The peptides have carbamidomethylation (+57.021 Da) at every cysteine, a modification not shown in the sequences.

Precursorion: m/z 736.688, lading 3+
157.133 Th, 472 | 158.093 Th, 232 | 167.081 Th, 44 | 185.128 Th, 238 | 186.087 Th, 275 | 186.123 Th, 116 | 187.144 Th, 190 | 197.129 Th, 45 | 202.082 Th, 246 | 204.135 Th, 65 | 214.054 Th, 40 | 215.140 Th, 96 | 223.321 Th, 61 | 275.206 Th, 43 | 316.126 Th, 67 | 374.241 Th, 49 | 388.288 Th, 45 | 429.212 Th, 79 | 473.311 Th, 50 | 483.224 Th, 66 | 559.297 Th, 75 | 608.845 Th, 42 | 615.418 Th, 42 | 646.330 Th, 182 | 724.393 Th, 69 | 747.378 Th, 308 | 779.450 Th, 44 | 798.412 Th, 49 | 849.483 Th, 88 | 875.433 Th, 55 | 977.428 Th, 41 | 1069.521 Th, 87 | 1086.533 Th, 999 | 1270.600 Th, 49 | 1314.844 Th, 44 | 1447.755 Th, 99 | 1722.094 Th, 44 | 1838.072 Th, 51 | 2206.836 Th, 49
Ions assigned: 559.297 is y4 | 646.330 is y5 | 747.378 is y6 | 875.433 is y7 | 1086.533 is y9 | 186.087 is b2 | 429.212 is y7-H2O 2+ | 158.093 is a2 | 187.144 is IT-CO internal | 197.129 is IT-H2O internal | 202.082 is SGG internal | 215.140 is IT internal
Sequences that fit:
1) NASGGVQFITM[+15.9949]PNQTSPWTR	0.90
Modified residues: oxidation on M11
Molecular formula: C95H146N28O31S
Calculated mass: 2207.0430 Da
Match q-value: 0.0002
Precursor neutral mass: 2207.042 Da

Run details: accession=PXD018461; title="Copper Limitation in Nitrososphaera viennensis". Sample: Nitrososphaera viennensis EN76. Conditions of this sample: strain: EN76; material: cells; treatment: copper limitation (TETA chelator); time: 13 days; extract: TRIzol protein extract. Protein cleavage by trypsin. Instrument = Q Exactive Plus. Note that fragments of known charge are reported as if singly charged.